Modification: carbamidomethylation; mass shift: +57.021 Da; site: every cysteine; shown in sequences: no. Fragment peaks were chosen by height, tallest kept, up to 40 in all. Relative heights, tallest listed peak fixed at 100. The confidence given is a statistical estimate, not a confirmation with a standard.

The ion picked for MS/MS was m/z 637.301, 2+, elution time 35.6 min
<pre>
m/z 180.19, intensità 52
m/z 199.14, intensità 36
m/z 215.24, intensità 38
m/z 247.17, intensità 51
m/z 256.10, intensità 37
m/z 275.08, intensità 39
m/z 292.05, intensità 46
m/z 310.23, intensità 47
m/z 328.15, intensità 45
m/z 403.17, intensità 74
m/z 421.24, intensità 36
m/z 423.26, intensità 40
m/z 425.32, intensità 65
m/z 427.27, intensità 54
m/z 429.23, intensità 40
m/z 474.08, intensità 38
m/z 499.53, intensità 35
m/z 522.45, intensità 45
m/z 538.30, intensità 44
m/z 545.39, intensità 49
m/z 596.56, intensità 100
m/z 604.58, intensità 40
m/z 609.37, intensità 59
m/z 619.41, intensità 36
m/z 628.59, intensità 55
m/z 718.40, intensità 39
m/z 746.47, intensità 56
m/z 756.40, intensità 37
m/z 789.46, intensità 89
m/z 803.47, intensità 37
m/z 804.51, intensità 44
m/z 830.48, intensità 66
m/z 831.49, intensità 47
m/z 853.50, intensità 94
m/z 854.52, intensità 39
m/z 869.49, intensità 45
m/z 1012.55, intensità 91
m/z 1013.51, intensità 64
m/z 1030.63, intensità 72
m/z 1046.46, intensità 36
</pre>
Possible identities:
1. QYEPFALM[Oxidation]MK: about even
2. QYEPFALMM[Oxidation]K: about even
Fragment ions, assuming the first: 292.05 b2+ | 403.17 b3-H2O+ | 421.24 b3+ | 425.32 y3+ | 427.27 y7++ | 538.30 y4+ | 609.37 y5+ | 628.59 precursor-H2O++ | 718.40 b6-H2O+ | 756.40 y6+ | 853.50 y7+ | 854.52 y7+ isotope

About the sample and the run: Recorded for this sample: organism: enrichment culture (Acetobacterium wieringae and Comamonas sp.); material: cells; medium: H2/bicarbonate minimal medium; treatment: isoprene; time: 10 days. Protein digestion was performed with trypsin. Spectra were acquired by HCD fragmentation; the instrument was Orbitrap Fusion Lumos. Low-resolution MS/MS; allow 0.5 m/z on fragment masses.